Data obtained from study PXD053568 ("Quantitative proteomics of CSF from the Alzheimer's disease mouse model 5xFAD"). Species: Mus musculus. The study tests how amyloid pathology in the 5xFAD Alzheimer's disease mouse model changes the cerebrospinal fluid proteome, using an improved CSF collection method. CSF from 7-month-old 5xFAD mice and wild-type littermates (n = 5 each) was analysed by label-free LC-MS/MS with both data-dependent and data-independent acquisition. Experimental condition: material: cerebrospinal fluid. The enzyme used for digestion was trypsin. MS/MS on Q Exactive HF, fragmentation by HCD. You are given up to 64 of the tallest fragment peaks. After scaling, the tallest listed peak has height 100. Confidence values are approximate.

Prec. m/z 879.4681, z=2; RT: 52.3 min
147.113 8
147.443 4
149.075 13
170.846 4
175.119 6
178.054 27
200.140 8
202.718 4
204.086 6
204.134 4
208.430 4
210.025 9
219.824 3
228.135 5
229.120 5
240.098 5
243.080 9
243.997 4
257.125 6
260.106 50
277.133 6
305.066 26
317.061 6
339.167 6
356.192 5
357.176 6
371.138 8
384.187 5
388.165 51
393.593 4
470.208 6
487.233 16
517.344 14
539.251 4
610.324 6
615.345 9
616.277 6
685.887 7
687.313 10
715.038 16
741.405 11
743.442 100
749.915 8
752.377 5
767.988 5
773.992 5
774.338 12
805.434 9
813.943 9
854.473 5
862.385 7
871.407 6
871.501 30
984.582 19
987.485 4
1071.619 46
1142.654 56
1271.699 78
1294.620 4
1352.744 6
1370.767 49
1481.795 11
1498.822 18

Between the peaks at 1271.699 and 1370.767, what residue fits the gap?
Peak-to-peak difference 99.068; matches valine (V), residue mass 99.068.

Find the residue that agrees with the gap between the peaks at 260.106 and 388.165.
Delta = 128.059; match: glutamine (Q) (residue mass 128.059).

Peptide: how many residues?
Residues: 15.

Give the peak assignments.
147.113 y1 +K; 517.344 y4 +TLR; 743.442 y6 +PE; 871.501 y7 +Q; 984.582 y8 +L; 1071.619 y9 +S; 1142.654 y10 +A; 1271.699 y11 +E; 1370.767 y12 +V; 685.887 y12++; 1498.822 y13 +Q; 749.915 y13++; 813.943 y14++ +Q; 260.106 b2 +MQ; 388.165 b3 +Q; 487.233 b4 +V; 616.277 b5 +E; 687.313 b6 +A; 774.338 b7 +S; 854.473 y7-NH3; 1352.744 y12-H2O; 1481.795 y13-NH3; 741.405 y13-NH3++; 805.434 y14-NH3++; 243.080 b2-NH3; 371.138 b3-NH3; 470.208 b4-NH3; 200.140 int QV-CO; 228.135 int QV; 229.120 int VE; 257.125 int QQ; 339.167 int QVE-H2O; 356.192 int QQV; 357.176 int QVE

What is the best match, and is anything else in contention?
1) MQQVEASLQPETLRK [confident]

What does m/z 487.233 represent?
What appears at m/z 487.233 is b4, namely the first 4 residues (MQQV), charge 1+.